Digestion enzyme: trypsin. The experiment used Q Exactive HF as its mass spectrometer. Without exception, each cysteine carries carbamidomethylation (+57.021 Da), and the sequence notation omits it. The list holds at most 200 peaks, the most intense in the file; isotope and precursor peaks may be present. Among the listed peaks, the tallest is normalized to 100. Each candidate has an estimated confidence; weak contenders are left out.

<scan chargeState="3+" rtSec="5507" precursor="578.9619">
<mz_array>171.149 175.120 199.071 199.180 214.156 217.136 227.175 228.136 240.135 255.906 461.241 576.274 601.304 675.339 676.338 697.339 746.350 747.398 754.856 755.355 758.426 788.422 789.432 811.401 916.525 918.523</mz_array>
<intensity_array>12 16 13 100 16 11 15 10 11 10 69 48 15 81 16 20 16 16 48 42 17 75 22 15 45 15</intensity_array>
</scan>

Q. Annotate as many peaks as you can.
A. 175.120 y1 +R | 461.241 y4 +TAN | 576.274 y5 +D | 675.339 y6 +V | 788.422 y7 +I | 916.525 y8 +K | 697.339 y12++ | 754.856 y13++ +D | 811.401 y14++ +L | 227.175 b2 +LL | 746.350 y13-NH3++ | 199.180 a2 | 676.338 y6 M+1 | 755.355 y13++ M+1 | 789.432 y7 M+1

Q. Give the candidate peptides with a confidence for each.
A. LLDTSCEKIVDTANR, 99%

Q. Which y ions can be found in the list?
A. y1, y4, y5, y6, y7, y8, y12, y13 and y14.

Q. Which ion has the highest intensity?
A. m/z 199.180 is identified as a2, representing the first 2 residues (LL), charge 1+, minus CO.

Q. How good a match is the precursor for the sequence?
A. Taking 578.9612 as the calculated m/z, the error equals +1.2 ppm.

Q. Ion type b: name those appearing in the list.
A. b2.